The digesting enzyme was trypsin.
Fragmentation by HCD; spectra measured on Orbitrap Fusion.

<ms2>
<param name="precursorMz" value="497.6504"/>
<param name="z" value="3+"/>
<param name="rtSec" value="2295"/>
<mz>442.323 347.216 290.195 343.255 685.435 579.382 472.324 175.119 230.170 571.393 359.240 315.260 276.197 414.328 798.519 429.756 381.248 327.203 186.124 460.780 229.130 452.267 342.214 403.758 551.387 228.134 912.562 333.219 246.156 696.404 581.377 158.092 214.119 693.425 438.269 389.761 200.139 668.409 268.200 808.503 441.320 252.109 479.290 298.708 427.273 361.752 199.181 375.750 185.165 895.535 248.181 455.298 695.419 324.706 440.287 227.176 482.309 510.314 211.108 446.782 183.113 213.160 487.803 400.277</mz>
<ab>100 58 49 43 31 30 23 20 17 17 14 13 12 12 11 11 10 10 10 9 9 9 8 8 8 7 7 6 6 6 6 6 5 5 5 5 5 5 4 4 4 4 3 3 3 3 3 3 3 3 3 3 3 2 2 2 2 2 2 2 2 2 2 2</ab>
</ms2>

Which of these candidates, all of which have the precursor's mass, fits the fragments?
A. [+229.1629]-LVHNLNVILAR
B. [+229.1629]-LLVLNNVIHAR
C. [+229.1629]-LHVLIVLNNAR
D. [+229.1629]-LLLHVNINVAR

A, that is, [+229.1629]-LVHNLNVILAR.

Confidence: 99%
Ion assignments:
  158.092 y1-NH3
  175.119 y1
  185.165 internal-VI-CO
  186.124 internal-NV-CO
  199.181 internal-IL-CO
  200.139 internal-NL-CO
  213.160 internal-VI
  214.119 internal-NV
  227.176 internal-IL
  228.134 internal-NL
  229.130 y2-NH3
  230.170 cleaved tag
  246.156 y2
  252.109 internal-HN
  290.195 b3 2+
  315.260 a1
  327.203 internal-LNV
  342.214 y3-NH3
  343.255 b1
  347.216 b4 2+
  359.240 y3
  403.758 b5 2+
  414.328 a2
  440.287 internal-LNVI
  442.323 b2
  452.267 b6-NH3 2+
  455.298 y4-NH3
  460.780 b6 2+
  472.324 y4
  510.314 b7 2+
  551.387 a3
  571.393 y5
  579.382 b3
  668.409 y6-NH3
  685.435 y6
  693.425 b4
  798.519 y7
  895.535 y8-NH3
  912.562 y8